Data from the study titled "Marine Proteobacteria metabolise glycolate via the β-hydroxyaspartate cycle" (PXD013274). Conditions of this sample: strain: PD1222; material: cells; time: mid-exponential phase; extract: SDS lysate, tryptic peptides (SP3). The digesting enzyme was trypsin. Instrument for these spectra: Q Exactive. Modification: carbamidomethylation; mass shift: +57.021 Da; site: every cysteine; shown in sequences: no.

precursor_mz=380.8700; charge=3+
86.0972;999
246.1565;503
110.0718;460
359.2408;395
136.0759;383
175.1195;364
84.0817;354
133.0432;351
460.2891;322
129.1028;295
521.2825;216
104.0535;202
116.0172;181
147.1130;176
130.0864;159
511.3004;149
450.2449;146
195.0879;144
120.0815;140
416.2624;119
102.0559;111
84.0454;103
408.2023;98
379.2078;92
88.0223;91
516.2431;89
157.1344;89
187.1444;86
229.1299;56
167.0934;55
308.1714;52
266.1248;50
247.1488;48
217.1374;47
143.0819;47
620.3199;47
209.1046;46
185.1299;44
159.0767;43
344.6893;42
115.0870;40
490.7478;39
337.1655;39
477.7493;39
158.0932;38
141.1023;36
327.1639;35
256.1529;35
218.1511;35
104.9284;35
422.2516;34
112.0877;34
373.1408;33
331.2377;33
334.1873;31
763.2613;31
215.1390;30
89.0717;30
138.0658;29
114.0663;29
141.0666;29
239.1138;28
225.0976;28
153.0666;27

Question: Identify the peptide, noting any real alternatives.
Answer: LGHAAACTLAR
How sure: 99%

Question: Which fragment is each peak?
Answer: immonium L/I (86.0972), immonium H (110.0718), immonium R-NH3 (112.0877), int(AA-CO) (115.0870), immonium C(cam) (133.0432), int(AA) (143.0819), int(LA-CO) (157.1344), y1-NH3 (158.0932), int(GH-CO) (167.0934), y1 (175.1195), int(LA) (185.1299), int(TL-CO) (187.1444), int(GH) (195.0879), int(HA) (209.1046), int(TL) (215.1390), y2-NH3 (229.1299), y2 (246.1565), int(GHA) (266.1248), b3 (308.1714), y3 (359.2408), b4 (379.2078), a5 (422.2516), b5 (450.2449), y4 (460.2891), b6 (521.2825), y5 (620.3199)

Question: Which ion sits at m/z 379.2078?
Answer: Peak at m/z 379.2078, assigned b4: the first 4 residues (LGHA), charge 1+.

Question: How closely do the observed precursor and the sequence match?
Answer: Computed m/z 380.8696, giving +1.1 ppm error.